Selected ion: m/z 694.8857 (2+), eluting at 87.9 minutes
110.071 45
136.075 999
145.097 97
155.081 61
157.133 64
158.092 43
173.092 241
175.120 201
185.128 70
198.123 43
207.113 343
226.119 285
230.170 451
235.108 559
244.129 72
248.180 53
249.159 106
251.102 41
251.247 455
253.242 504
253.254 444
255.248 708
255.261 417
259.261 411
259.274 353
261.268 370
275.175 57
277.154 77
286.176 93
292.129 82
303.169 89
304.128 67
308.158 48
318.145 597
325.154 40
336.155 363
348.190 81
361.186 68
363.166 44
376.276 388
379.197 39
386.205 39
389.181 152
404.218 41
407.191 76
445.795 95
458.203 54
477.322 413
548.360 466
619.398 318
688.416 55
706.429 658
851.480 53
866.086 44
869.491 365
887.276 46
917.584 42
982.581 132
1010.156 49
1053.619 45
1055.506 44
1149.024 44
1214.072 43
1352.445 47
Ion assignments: 376.276 is y(1), 477.322 is y(2), 548.360 is y(3), 619.398 is y(4), 706.429 is y(5), 869.491 is y(6), 982.581 is y(7), 1053.619 is y(8), 235.108 is b(2), 336.155 is b(3), 407.191 is b(4), 688.416 is y(5)-H2O, 851.480 is y(6)-H2O, 318.145 is b(3)-H2O, 389.181 is b(4)-H2O, 207.113 is a(2), 308.158 is a(3), 379.197 is a(4), 145.097 is AT-CO internal, 155.081 is AT-H2O internal, 157.133 is AL-CO internal, 173.092 is AT internal, 185.128 is AL internal, 226.119 is ATA-H2O internal, 244.129 is ATA internal, 249.159 is LY-CO internal, 251.102 is YS internal, 277.154 is LY internal, 286.176 is TAL internal, 348.190 is ALY internal, 136.075 is imm(Y), 230.170 is intact tag
Interpretation: YATALYSAATK[TMT6plex]
How sure: 0.99
Calculated monoisotopic mass: 1387.7550 Da | Error: +1.3 ppm | Share of listed intensity explained: 61% | Backbone bonds with an ion: 9 of 10 | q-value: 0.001 | Source protein: Oligomycin sensitivity conferral protein (MGAL_10B052237, A0A8B6F8A8) | Location: 36-46 | Taxon: Mytilus galloprovincialis | Order taken from the database: Y1-A2

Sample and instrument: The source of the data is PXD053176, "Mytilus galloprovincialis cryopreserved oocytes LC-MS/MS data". Sampled organism(s): Mytilus galloprovincialis. Enzyme: trypsin. Instrument for these spectra: LTQ Orbitrap Elite.